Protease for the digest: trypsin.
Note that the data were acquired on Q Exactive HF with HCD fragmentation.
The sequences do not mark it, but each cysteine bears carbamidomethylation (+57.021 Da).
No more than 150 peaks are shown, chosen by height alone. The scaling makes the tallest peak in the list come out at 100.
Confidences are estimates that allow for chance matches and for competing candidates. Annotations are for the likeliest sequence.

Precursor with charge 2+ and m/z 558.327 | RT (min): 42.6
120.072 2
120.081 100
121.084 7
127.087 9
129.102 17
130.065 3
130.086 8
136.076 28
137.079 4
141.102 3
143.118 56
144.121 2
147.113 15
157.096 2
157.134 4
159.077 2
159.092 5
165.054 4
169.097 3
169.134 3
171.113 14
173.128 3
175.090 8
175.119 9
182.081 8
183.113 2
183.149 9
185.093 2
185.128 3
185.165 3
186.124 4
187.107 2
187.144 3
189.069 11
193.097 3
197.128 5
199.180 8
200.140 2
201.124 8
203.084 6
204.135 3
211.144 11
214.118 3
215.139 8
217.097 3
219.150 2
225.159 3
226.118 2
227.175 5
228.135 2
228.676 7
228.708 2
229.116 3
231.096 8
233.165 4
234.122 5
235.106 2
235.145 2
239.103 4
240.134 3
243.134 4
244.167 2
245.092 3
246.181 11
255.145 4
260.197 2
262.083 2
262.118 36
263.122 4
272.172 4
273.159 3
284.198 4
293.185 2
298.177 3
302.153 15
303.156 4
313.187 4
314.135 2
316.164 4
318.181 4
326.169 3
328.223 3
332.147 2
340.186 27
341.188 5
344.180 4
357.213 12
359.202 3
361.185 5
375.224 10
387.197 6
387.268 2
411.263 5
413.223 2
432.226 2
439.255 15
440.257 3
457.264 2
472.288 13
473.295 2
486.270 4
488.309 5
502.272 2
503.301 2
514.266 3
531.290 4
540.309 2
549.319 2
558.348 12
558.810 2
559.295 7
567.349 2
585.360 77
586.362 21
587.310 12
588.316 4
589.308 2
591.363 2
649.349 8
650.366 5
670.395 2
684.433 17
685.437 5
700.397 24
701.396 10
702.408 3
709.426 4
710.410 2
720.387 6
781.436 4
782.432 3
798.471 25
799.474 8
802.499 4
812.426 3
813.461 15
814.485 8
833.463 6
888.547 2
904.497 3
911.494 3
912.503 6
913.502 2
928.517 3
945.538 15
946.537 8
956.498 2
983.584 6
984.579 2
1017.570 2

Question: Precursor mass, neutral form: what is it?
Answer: 1114.639 Da, from (m/z − 1.00728) × 2.

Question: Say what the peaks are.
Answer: 120.081 imm(F); 121.084 imm(F) M+1; 129.102 y1-18; 130.086 y1-17; 143.118 a2; 144.121 a2 M+1; 147.113 y1; 169.134 int(VP-28); 171.113 b2; 183.149 int(PI-28); 186.124 int(NV-28); 197.128 int(VP); 201.124 int(EV-28); 211.144 int(PI); 214.118 int(NV); 215.139 int(IE-28); 229.116 int(EV); 234.122 int(FN-28); 243.134 int(IE); 246.181 y2; 262.118 int(FN); 263.122 int(FN) M+1; 293.185 y5^2+; 318.181 b3; 340.186 int(PIE); 341.188 int(PIE) M+1; 357.213 y3-18; 361.185 int(FNV); 375.224 y3; 432.226 b4; 439.255 int(VPIE); 440.257 int(VPIE) M+1; 488.309 y4; 503.301 a5; 514.266 b5-17; 531.290 b5; 549.319 precursor-18^2+; 567.349 y5-18; 585.360 y5; 586.362 y5 M+1; 684.433 y6; 685.437 y6 M+1; 798.471 y7; 799.474 y7 M+1; 928.517 y8-17; 945.538 y8; 946.537 y8 M+1

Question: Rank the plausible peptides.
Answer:
- GLFNVPIEVK (confident)

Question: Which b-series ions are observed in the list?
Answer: b2, b3, b4 and b5.

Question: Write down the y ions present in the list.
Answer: y1, y2, y3, y4, y5, y6, y7 and y8.

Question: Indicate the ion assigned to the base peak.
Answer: The m/z 120.081 peak is imm(F), meaning the immonium ion of phenylalanine.

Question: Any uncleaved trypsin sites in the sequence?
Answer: None present.